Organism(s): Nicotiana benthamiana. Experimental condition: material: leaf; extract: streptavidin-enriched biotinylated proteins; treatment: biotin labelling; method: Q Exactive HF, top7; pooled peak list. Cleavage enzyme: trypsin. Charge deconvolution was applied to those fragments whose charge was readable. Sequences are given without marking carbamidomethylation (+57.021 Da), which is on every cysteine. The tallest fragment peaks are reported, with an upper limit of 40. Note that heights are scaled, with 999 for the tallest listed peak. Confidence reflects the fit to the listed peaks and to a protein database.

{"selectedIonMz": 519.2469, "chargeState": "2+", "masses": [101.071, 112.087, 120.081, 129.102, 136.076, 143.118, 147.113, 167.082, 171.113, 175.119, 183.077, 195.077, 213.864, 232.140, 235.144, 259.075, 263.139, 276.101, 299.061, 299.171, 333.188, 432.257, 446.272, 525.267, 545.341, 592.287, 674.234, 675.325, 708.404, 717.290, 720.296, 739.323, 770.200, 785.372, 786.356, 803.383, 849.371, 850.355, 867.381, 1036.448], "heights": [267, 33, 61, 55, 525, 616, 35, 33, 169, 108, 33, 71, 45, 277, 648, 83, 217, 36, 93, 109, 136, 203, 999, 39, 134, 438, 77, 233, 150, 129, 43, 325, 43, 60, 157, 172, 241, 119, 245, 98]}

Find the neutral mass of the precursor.
The m/z less the proton mass (1.00728), all multiplied by 2, is 1036.479 Da.

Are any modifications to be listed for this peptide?
Yes - oxidation on M4.

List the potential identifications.
GLQM(+15.99)CSLGR
Confidence: confident, 99%

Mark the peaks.
- 175.119: y1 +R
- 232.140: y2 +G
- 432.257: y4 +SL
- 592.287: y5 +C
- 739.323: y6 +M(+15.99)
- 867.381: y7 +Q
- 171.113: b2 +GL
- 299.171: b3 +Q
- 675.325: y6-CH4SO
- 803.383: y7-CH4SO
- 849.371: y7-H2O
- 850.355: y7-NH3
- 143.118: a2
- 101.071: imm. Q
- 112.087: imm. R-NH3

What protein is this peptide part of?
Clustered mitochondria protein isoform X1 (LOC104238675, A0A1U7XKJ6, Nicotiana sylvestris), residues 732 to 740 (not unique: other genes encoding it, 2).

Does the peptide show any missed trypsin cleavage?
Count: 0.

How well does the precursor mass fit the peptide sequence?
Compared with the calculated m/z (519.2470), the error amounts to -0.1 ppm.

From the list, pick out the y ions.
y1, y2, y4, y5, y6 and y7.